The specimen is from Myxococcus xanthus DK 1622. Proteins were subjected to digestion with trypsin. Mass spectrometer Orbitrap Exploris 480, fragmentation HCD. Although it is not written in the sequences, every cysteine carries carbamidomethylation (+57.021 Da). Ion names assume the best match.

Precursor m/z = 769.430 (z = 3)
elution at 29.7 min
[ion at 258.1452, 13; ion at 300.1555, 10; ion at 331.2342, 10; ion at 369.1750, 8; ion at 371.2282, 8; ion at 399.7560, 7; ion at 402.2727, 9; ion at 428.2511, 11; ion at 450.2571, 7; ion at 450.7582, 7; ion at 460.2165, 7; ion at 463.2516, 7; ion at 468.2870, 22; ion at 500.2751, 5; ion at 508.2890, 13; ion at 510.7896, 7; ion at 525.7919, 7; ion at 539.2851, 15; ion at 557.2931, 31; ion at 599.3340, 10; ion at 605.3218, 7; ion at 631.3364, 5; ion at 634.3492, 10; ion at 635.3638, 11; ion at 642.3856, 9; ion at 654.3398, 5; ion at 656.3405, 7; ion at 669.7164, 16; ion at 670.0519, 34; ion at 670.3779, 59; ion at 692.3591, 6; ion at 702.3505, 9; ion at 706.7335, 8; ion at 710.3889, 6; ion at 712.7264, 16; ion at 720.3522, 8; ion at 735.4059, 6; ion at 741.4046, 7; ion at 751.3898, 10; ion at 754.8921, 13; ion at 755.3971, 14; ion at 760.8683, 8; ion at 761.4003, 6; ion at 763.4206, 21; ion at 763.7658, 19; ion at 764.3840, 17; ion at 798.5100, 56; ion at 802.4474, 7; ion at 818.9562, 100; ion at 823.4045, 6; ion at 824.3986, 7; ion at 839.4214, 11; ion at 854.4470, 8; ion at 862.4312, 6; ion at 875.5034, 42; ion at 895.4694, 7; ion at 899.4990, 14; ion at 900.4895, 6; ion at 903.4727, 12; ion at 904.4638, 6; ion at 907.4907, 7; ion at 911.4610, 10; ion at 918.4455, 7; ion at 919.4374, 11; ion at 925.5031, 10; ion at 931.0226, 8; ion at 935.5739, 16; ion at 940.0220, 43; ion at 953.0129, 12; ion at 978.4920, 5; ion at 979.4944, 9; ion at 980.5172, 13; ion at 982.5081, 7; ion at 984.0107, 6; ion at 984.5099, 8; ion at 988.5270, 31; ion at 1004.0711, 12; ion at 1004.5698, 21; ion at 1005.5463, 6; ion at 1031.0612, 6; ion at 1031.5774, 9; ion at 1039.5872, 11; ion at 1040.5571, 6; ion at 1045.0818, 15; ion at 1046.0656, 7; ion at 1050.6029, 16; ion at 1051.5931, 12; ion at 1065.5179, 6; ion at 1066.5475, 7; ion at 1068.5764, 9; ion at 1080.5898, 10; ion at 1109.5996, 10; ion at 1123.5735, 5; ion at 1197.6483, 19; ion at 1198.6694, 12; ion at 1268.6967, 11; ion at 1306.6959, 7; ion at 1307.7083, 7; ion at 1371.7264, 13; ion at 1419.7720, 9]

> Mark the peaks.
- y3 +LAK, 331.2342
- y4 +A, 402.2727
- y8, 798.5100
- y8^2, 399.7560
- y9 +H, 935.5739
- y9^2, 468.2870
- y10 +D, 1050.6029
- y10^2, 525.7919
- y11 +F, 1197.6483
- y11^2, 599.3340
- y12 +A, 1268.6967
- y16^2, 818.9562
- y17^2 +L, 875.5034
- y18^2 +E, 940.0220
- y19^2 +K, 1004.0711
- y19^3, 669.7164
- y20^2 +E, 1068.5764
- y20^3, 712.7264
- b3 +GLE, 300.1555
- b4 +K, 428.2511
- b5 +E, 557.2931
- b6 +L, 670.3779
- b9 +PAS, 925.5031
- b9^2, 463.2516
- b11 +LA, 1109.5996
- b13 +FD, 1371.7264
- b14^2 +H, 754.8921
- b17^2 +PTV, 903.4727
- b18^2 +V, 953.0129
- b19^2 +A, 988.5270
- b20^2 +L, 1045.0818
- b21^2 +A, 1080.5898
- y18-H2O^2, 931.0226
- b5-H2O, 539.2851
- b9-H2O, 907.4907
- b10-H2O^2, 510.7896
- a6, 642.3856
- precursor-H2O^3, 763.4206
- precursor-NH3^3, 763.7658
- internal EK, 258.1452
- internal LEK, 371.2282
- internal LEKE, 500.2751
- y19^3 isotope, 670.0519
- b14^2 isotope, 755.3971
- y19^2 isotope, 1004.5698

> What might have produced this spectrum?
1. GLEKELPASLAFDHPTVVALAK: 99%